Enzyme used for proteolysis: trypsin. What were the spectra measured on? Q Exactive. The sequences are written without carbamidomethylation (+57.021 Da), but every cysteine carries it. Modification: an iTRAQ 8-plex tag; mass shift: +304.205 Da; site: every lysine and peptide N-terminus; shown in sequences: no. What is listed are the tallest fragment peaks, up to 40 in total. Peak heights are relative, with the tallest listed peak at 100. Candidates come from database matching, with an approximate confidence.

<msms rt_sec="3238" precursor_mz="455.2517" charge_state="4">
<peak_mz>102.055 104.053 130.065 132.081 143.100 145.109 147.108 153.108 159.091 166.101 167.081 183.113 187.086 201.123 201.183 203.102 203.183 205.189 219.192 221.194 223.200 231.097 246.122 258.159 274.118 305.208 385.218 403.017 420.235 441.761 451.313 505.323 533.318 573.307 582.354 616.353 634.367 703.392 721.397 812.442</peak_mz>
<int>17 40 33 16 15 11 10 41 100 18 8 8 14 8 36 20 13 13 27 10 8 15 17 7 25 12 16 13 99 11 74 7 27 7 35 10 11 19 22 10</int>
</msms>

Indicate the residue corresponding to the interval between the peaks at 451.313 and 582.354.
The match is methionine (M): gap 131.041, residue mass 131.040.

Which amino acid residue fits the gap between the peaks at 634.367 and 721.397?
Between the peaks lies a gap of 87.030, matching serine (S), for which the residue mass is 87.032.

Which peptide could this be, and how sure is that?
DLTSWVTEMK, 99%

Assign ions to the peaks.
y1 +K = 451.313, y2 +M = 582.354, y4 +TE = 812.442, b1 +D = 420.235, b2 +L = 533.318, b3 +T = 634.367, b4 +S = 721.397, b3-18 = 616.353, b4-18 = 703.392, a2 = 505.323, internal VT-18 = 183.113, internal VT = 201.123, internal TE-28 = 203.102, internal TE = 231.097, internal SW-28 = 246.122, internal SW = 274.118, imm(E) = 102.055, imm(M) = 104.053, imm(W) = 159.091, cleaved tag = 305.208

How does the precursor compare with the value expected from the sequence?
That is an error of -4.3 ppm, since the calculated m/z is 455.2536.